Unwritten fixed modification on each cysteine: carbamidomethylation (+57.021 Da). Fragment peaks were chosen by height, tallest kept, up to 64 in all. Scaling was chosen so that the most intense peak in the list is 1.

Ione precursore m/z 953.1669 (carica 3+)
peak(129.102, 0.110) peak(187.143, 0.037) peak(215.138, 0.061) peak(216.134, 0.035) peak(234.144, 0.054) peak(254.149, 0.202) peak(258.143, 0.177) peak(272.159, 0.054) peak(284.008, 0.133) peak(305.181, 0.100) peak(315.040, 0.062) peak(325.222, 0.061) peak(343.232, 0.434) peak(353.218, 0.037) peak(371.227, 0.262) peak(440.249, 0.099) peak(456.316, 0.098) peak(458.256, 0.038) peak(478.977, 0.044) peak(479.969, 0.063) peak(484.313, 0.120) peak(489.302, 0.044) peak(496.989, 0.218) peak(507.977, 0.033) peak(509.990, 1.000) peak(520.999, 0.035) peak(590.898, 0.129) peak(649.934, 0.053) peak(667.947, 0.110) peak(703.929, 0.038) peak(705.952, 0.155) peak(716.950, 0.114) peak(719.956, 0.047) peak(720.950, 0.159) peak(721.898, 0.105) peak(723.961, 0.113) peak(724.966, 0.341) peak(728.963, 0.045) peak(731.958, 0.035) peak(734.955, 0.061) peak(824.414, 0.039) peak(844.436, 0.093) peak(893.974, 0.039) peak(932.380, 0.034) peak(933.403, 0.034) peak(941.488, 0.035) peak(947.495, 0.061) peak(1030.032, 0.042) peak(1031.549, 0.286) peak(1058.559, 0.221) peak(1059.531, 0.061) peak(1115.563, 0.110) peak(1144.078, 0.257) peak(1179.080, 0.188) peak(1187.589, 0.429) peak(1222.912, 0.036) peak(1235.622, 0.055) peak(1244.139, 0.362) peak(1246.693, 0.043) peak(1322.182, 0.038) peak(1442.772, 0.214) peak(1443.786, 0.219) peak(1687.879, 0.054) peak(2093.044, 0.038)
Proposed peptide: LTGVLSGNGGTNVNMPVSKPTSWAAIASK
Probability correct: 0.99
PTMs: none; Formula: C124H205N35O40S; Share of listed intensity explained: 49%; Cleavages seen: 14 of 28; Protein: YTH domain-containing family protein 1 (YTHDF1, Q9BYJ9); Species: Homo sapiens
Interpreted peaks:
- 234.14: y2
- 305.18: y3
- 489.30: y5
- 1031.55: y10
- 721.90: y14^2+
- 1687.88: y16
- 844.44: y16^2+
- 893.97: y17^2+
- 1030.03: y20^2+
- 1115.56: y22^2+
- 1144.08: y23^2+
- 1187.59: y24^2+
- 1244.14: y25^2+
- 1322.18: y27^2+
- 215.14: b2
- 272.16: b3
- 371.23: b4
- 484.31: b5
- 129.10: y1-18
- 216.13: y2-18
- 1179.08: y24-17^2+
- 1235.62: y25-17^2+
- 254.15: b3-18
- 353.22: b4-18
- 187.14: a2
- 343.23: a4
- 456.32: a5
- 947.50: precursor-17^3+
- 258.14: internal-TGV

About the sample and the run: Sample organism: Homo sapiens. Fragmentation method: HCD.